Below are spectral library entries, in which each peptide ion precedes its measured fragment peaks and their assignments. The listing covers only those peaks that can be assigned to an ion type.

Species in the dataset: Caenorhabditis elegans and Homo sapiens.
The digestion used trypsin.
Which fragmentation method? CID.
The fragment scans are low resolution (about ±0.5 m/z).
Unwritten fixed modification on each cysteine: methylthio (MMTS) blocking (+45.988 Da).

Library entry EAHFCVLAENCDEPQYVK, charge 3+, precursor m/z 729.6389
634.19=1.000 y(5) or b(5),
655.10=0.848 b(11)++,
777.35=0.813 b(13)++ or y(13)++,
878.29=0.686 y(7),
1046.33=0.346 b(9),
1027.41=0.316 y(8),
409.24=0.300 y(3),
246.10=0.280 y(2)
Assignment confidence: very high

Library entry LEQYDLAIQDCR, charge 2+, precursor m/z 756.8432
747.70=1.000 precursor-H2O++,
567.04=0.299 y(4),
680.16=0.232 y(5),
751.23=0.178 y(6),
864.29=0.150 y(7),
1142.45=0.120 y(9),
649.27=0.108 b(5),
324.06=0.107 y(2),
865.34=0.104 y(7) isotope,
371.07=0.103 b(3)
Assignment confidence: very high

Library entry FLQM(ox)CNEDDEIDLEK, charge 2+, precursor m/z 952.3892
822.28=1.000 y(13)++,
813.38=0.762 y(13)-H2O++,
1515.46=0.397 y(12) or b(12),
504.23=0.353 y(4),
976.30=0.326 y(8),
1368.51=0.285 y(11),
1219.45=0.250 y(10),
685.00=0.236 y(11)++ or b(5),
911.27=0.224 b(7)-NH3,
1369.38=0.174 y(11) isotope,
617.18=0.172 y(5),
746.43=0.172 y(6),
928.20=0.162 b(7),
1105.41=0.115 y(9),
1382.41=0.108 b(11)-H2O,
1628.47=0.106 b(13),
1287.33=0.095 b(10)
Assignment confidence: very high

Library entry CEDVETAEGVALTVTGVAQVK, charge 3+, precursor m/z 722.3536
713.05=1.000 y(15)-H2O++,
702.36=0.955 y(7),
601.19=0.921 y(6),
782.87=0.546 b(15)++,
773.81=0.539 b(15)-H2O++,
861.34=0.533 b(17)++,
686.32=0.519 y(14)++,
703.30=0.452 y(7) isotope,
801.62=0.398 y(8),
602.18=0.343 y(6) isotope,
1079.23=0.245 b(10),
902.38=0.207 y(9),
576.03=0.197 b(11)++,
544.19=0.197 y(5) or y(11)++,
393.97=0.164 b(3),
493.18=0.162 b(4),
374.22=0.132 y(3),
903.58=0.103 y(9) isotope
Assignment confidence: very high